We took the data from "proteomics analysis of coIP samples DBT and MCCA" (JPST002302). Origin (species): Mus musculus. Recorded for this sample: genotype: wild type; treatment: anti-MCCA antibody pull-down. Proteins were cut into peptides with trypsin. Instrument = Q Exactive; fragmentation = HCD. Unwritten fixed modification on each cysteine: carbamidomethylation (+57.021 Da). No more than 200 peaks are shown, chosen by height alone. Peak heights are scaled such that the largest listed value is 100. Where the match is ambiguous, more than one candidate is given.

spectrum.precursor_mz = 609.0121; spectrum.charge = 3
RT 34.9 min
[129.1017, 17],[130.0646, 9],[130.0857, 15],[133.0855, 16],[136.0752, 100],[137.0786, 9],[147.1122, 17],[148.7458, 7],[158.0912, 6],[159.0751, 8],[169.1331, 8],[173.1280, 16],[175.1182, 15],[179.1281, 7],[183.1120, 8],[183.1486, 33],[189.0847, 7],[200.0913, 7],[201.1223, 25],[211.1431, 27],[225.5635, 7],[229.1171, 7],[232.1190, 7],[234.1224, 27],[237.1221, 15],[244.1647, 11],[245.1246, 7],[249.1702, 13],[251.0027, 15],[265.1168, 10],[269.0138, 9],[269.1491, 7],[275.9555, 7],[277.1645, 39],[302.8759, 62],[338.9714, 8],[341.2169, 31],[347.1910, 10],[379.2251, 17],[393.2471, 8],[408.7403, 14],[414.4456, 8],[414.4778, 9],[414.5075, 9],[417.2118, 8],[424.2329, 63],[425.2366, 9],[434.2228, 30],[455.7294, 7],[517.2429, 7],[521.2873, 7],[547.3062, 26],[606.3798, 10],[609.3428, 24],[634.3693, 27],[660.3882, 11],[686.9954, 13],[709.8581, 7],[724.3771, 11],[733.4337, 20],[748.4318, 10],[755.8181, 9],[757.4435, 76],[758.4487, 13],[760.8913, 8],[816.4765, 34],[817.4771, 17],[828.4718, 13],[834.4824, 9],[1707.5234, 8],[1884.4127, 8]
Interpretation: (+26)-IHFPLVTYAPIISAEK [0.85]
Calculated mass: 1824.0186 Da; Explained intensity: 62%; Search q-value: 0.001; Organism: Mus musculus
Peak annotations:
y_1-H2O	129.1017
y_1-NH3	130.0857
imm(Y)	136.0752
imm(Y) isotope	137.0786
y_1	147.1122
internal-SA	159.0751
internal-VT-CO	173.1280
internal-VT-H2O	183.1120
internal-PL-CO	183.1486
internal-VT	201.1223
internal-PL	211.1431
internal-TY-CO	237.1221
a_2	249.1702
internal-TY	265.1168
b_2	277.1645
y_3	347.1910
y_7++	379.2251
b_7-H2O++	408.7403
b_3	424.2329
b_3 isotope	425.2366
y_4	434.2228
b_4	521.2873
y_5	547.3062
b_5	634.3693
y_6	660.3882
b_6	733.4337
y_7	757.4435
y_7 isotope	758.4487
b_7-H2O	816.4765
b_7-H2O isotope	817.4771
y_8	828.4718
b_7	834.4824